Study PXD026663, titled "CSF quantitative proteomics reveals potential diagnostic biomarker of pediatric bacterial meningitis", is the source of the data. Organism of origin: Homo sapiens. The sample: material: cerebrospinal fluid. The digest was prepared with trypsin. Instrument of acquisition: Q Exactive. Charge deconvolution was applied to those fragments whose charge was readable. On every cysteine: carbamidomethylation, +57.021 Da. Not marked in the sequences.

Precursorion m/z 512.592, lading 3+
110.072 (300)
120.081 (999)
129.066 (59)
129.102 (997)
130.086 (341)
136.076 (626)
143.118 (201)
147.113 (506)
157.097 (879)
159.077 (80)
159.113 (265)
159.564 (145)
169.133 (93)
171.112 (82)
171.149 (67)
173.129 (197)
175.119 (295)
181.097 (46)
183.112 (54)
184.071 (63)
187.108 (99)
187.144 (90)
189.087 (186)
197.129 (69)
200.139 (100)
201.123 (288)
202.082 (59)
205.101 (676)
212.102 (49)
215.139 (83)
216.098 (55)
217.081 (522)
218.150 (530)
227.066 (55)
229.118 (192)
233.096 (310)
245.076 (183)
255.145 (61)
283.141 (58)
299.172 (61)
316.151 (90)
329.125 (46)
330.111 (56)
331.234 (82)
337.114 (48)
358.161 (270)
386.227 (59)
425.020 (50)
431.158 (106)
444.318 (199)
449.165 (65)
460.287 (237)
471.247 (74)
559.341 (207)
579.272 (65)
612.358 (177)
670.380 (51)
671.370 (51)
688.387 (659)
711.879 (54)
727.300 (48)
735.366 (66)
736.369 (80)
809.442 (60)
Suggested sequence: TMSEVGGSVEDLIAK - 99%
Mods: none | Formula: C64H110N16O25S | Calculated mass: 1534.7549 Da | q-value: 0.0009 | Protein: Cathepsin D (CTSD, P07339) | Protein's organism: Homo sapiens | Observed mass: 1534.754 Da | Stretches of unproven order: T1-M2, S3-E4, V5-V9
Annotation:
| m/z | ion |
|---|---|
| 129.102 | y1-H2O |
| 130.086 | y1-NH3 |
| 147.113 | y1 |
| 184.071 | int. GGS-H2O |
| 200.139 | y2-H2O |
| 201.123 | y2-NH3 |
| 202.082 | int. GGS |
| 205.101 | a2 |
| 218.150 | y2 |
| 233.096 | b2 |
| 316.151 | int. SEV |
| 331.234 | y3 |
| 358.161 | int. EDL |
| 431.158 | b4-H2O |
| 444.318 | y4 |
| 449.165 | b4 |
| 471.247 | int. EDLI |
| 559.341 | y5 |
| 670.380 | y6-H2O |
| 688.387 | y6 |